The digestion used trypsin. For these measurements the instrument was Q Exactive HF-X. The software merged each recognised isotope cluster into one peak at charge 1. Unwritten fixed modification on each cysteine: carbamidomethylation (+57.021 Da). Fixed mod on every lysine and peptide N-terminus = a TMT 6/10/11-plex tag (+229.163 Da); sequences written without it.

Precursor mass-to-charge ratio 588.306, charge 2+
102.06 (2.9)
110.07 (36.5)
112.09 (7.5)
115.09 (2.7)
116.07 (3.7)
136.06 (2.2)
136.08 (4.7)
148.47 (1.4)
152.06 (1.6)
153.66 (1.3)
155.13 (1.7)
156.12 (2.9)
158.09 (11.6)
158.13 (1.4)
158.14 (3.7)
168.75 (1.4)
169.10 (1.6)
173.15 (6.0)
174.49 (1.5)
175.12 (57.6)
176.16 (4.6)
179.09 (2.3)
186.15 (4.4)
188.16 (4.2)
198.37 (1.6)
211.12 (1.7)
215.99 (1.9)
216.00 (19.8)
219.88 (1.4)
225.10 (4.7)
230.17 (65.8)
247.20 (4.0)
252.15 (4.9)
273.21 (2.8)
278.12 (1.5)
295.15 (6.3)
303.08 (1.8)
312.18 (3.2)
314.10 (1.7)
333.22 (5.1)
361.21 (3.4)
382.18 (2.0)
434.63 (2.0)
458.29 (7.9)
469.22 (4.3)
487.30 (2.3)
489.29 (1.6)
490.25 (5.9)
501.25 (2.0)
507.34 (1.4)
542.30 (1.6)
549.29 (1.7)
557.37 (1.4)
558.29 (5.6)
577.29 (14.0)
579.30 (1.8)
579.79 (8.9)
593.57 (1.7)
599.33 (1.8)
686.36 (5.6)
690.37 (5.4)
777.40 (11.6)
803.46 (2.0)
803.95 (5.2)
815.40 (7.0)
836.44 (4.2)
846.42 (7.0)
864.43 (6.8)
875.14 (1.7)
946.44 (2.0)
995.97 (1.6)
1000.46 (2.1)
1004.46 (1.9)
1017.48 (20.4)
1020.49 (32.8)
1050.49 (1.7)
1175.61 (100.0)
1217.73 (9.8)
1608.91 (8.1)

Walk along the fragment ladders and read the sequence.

Precursor (2+) at m/z 588.306: neutral mass 1174.597 Da.

The y ions, taken from the C-terminus, build up from water plus a proton (19.018):
y1 175.12: +156.10 = R
y2 312.18: +137.06 = H
y? 599.33: +287.15 = a gap that may be M + R (this step gives no order)
y? 686.36: +87.03 = S
y? 815.40: +129.04 = E
From the last y ion to the whole peptide (MH+): 360.20 = M with the terminal +229.16

b ladder from the N-terminus, baseline proton = 1.007:
b1 361.21: +360.20 = M with the terminal +229.16
b2 490.25: +129.04 = E
b3 577.29: +87.04 = S
b4 690.37: +113.08 = L/I
b5 777.40: +87.03 = S
b6 864.43: +87.03 = S
Interval from the last b ion to the full peptide (MH+ less H2O): 293.16 = a gap that may be H + R (this step gives no order)

The matched sequence, MESLSSHR, has a theoretical mass of 1174.597 Da. These steps cannot tell L from I.

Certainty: 99%
Fragment ions:
102.06: immonium E
110.07: immonium H
112.09: immonium R-NH3
158.09: y1-NH3
175.12: y1
230.17: intact tag
295.15: y2-NH3
312.18: y2
333.22: a1
361.21: b1
382.18: y3-NH3
469.22: y4-NH3
490.25: b2
501.25: b7(2+)
549.29: a3
577.29: b3
579.30: prec-H2O(2+)
579.79: prec-NH3(2+)
599.33: y5
686.36: y6
690.37: b4
777.40: b5
815.40: y7
836.44: a6
846.42: b6-H2O
864.43: b6
1175.61: prec